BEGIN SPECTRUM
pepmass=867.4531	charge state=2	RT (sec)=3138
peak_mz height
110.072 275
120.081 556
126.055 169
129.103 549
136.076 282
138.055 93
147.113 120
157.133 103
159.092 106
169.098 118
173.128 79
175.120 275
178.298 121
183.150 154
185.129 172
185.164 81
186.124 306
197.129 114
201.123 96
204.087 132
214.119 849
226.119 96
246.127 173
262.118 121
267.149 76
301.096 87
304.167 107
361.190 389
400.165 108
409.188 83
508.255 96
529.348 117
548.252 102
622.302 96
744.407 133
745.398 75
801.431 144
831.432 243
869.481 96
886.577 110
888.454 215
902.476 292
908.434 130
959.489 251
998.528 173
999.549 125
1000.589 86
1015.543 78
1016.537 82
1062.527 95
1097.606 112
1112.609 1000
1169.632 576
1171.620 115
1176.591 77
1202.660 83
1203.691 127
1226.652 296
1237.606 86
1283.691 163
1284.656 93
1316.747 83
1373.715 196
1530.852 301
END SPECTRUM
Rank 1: (cam)-VGFFNPIASGQAEALR
Confidence in the match: 70%
Other candidates: anything else (30%)
Fragment ions:
120.08,Imm-F
129.10,a1+
157.13,int. IA-CO
175.12,y1+
185.13,int. IA
186.12,a2+
214.12,b2+
262.12,int. FN
361.19,b3+
409.19,int. FFN
508.26,b4+
622.30,b5+
744.41,y7+
831.43,y8+
902.48,y9+
998.53,y10-NH3+
1015.54,y10+
1112.61,y11+
1226.65,y12+
1373.72,y13+

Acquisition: The digestion used trypsin. The instrument in this experiment was Orbitrap Fusion Lumos; ions were fragmented by HCD.